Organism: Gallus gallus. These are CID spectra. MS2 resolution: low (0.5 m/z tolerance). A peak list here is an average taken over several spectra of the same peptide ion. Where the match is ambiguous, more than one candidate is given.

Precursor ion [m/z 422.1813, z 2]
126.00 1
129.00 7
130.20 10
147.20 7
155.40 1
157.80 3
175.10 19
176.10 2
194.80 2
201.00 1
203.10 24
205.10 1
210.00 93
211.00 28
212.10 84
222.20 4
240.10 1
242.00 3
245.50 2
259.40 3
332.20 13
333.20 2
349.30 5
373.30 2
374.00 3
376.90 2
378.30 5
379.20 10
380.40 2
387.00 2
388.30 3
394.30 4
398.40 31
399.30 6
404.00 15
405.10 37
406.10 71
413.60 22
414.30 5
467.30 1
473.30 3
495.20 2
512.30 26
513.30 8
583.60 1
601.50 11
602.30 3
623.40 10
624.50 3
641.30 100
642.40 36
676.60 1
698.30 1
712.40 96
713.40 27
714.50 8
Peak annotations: 147.20: y1 +K | 349.30: y3 +SD | 512.30: y4 +Y | 641.30: y5 +E | 712.40: y6 +A | 203.10: b2 +MA | 332.20: b3 +E | 495.20: b4 +Y | 130.20: y1-NH3 | 623.40: y5-H2O | 175.10: a2 | 513.30: y4 13C | 624.50: y5-H2O 13C | 642.40: y5 13C | 713.40: y6 13C
Peptide matches:
- MAEYSDK [98%]
Calculated mass: 842.3480 Da; Matched intensity: 44%; Cleavages seen: 5 of 6; Order not fixed by the main ion series: S5-D6